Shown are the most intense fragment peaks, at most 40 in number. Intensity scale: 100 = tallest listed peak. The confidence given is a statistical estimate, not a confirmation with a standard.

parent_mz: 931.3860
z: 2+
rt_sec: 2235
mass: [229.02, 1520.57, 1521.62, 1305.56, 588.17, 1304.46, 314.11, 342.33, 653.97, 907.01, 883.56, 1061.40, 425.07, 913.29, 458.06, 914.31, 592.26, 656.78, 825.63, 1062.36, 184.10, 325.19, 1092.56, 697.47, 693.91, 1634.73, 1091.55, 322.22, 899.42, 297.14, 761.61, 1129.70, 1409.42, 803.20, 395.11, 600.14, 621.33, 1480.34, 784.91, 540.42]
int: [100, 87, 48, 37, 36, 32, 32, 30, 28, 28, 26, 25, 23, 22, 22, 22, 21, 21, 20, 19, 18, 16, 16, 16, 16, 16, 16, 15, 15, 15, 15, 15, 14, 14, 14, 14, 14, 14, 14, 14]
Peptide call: NNISENEEESQYCFR
Confidence in the match: very high
Molecular formula: C76H112N22O31S | Share of listed intensity explained: 48% | Bond coverage: 8 of 14 | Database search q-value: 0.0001 | Order not fixed by the main ion series: S4-E5, N6-E7, S10-Q11, F14-R15
Peak identities: 229.02 -> b2 | 314.11 -> a3 | 322.22 -> y2 | 325.19 -> b3-NH3 | 425.07 -> y3 | 588.17 -> y4 | 803.20 -> y6 | 913.29 -> b8-NH3 | 1061.40 -> y8 | 1062.36 -> y8 13C | 1304.46 -> y10 | 1520.57 -> y12 | 1521.62 -> y12 13C

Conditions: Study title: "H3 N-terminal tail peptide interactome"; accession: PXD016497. Biological source: Xenopus laevis. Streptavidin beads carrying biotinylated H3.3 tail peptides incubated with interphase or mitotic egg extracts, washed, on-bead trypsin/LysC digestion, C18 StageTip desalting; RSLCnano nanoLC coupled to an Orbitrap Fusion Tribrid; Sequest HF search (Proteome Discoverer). Sample details: material: egg extract; extract: biotinylated H3.3 N-terminal tail peptide pull-down, streptavidin beads. The proteins had been digested by trypsin. Peptides were fragmented with HCD. Fragment tolerance: 0.5 m/z.